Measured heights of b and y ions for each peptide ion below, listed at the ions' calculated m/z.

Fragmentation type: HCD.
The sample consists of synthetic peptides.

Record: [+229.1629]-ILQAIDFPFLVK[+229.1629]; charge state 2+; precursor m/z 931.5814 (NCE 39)
-----
    343.254,94.0 "b1"
    376.276,100.0 "y1"
    456.338,55.0 "b2"
    475.344,49.0 "y2"
    584.397,27.0 "b3"
    588.428,33.0 "y3"
    655.434,22.0 "b4"
    735.497,9.0 "y4"
    768.518,9.0 "b5"
    832.549,74.0 "y5"
    883.545,34.0 "b6"
    979.618,40.0 "y6"
    1030.613,10.0 "b7"
    1094.645,18.0 "y7"
    1207.729,8.0 "y8"
    1274.735,3.0 "b9"
    1278.766,9.0 "y9"
    1406.824,1.0 "y10"
-----

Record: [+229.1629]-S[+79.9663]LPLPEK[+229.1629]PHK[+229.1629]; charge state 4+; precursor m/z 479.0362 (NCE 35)
-----
    257.171,12.0 "y2^2"
    305.697,14.0 "y3^2"
    323.220,4.0 "y4^3"
    376.276,19.0 "y1"
    397.169,6.0 "b1"
    398.585,21.0 "y6^3"
    468.631,1.0 "y8^3"
    484.326,16.0 "y4^2"
    510.253,29.0 "b2"
    513.335,8.0 "y2"
    548.848,10.0 "y5^2"
    597.374,100.0 "y6^2"
    607.305,4.0 "b3"
    610.387,18.0 "y3"
    652.375,5.0 "b7^2"
    653.916,3.0 "y7^2"
    720.389,12.0 "b4"
-----

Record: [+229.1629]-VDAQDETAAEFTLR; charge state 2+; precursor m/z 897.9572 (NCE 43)
-----
    175.119,79.0 "y1"
    288.203,16.0 "y2"
    329.239,34.0 "b1"
    389.251,10.0 "y3"
    444.266,100.0 "b2"
    515.303,26.0 "b3"
    536.319,29.0 "y4"
    643.361,29.0 "b4"
    665.362,4.0 "y5"
    736.399,5.0 "y6"
    758.388,37.0 "b5"
    807.436,5.0 "y7"
    887.431,16.0 "b6"
    908.484,8.0 "y8"
    988.478,9.0 "b7"
    1037.526,13.0 "y9"
    1059.516,6.0 "b8"
    1130.553,4.0 "b9"
    1152.553,3.0 "y10"
    1259.595,3.0 "b10"
    1351.649,7.0 "y12"
    1466.676,1.0 "y13"
-----

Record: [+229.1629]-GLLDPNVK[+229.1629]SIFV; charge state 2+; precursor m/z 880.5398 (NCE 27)
-----
    287.192,2.0 "b1"
    400.276,8.0 "b2"
    513.360,10.0 "b3"
    628.387,100.0 "b4"
    648.408,15.0 "b8^2"
    691.924,13.0 "b9^2"
    748.466,51.0 "b10^2"
    822.000,36.0 "b11^2"
    839.482,1.0 "b6"
    921.597,1.0 "y6"
    938.551,3.0 "b7"
    1132.693,57.0 "y8"
    1247.720,5.0 "y9"
    1360.804,3.0 "y10"
    1473.888,1.0 "y11"
-----

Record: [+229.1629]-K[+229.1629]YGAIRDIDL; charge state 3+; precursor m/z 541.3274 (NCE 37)
-----
    132.102,23.1 "y1"
    247.129,25.6 "y2"
    294.218,38.5 "b1^2"
    375.749,17.9 "b2^2"
    404.260,23.1 "b3^2"
    439.779,100.0 "b4^2"
    496.321,69.3 "b5^2"
    574.371,5.1 "b6^2"
    631.885,20.5 "b7^2"
    744.425,5.1 "y6"
    745.940,5.1 "b9^2"
    815.462,5.1 "y7"
    872.484,17.9 "y8"
    878.550,2.6 "b4"
    1035.547,23.1 "y9"
-----

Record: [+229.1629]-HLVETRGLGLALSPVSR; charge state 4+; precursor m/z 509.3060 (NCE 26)
-----
    175.119,2.0 "y1"
    229.640,36.0 "y4^2"
    240.660,2.0 "b2^2"
    262.151,4.0 "y2"
    273.156,16.0 "y5^2"
    290.194,3.0 "b3^2"
    329.698,1.0 "y6^2"
    361.219,7.0 "y3"
    367.229,7.0 "b1"
    398.238,2.0 "b9^3"
    435.933,5.0 "b10^3"
    458.272,65.0 "y4"
    459.612,14.0 "b11^3"
    480.313,6.0 "b2"
    497.307,2.0 "b12^3"
    526.317,8.0 "b13^3"
    545.304,39.0 "y5"
    596.854,14.0 "b9^2"
    653.396,35.0 "b10^2"
    658.388,9.0 "y6"
    663.896,3.0 "y13^2"
    688.914,100.0 "b11^2"
    708.424,1.0 "b4"
    728.418,9.0 "y14^2"
    729.425,6.0 "y7"
    745.456,33.0 "b12^2"
    777.952,3.0 "y15^2"
    788.972,11.0 "b13^2"
-----

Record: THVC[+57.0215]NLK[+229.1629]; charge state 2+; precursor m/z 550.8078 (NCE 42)
-----
    239.114,100.0 "b2"
    338.182,21.0 "b3"
    376.276,38.0 "y1"
    489.360,14.0 "y2"
    500.284,5.0 "y6^2"
    603.403,17.0 "y3"
    763.433,40.0 "y4"
    862.502,28.0 "y5"
-----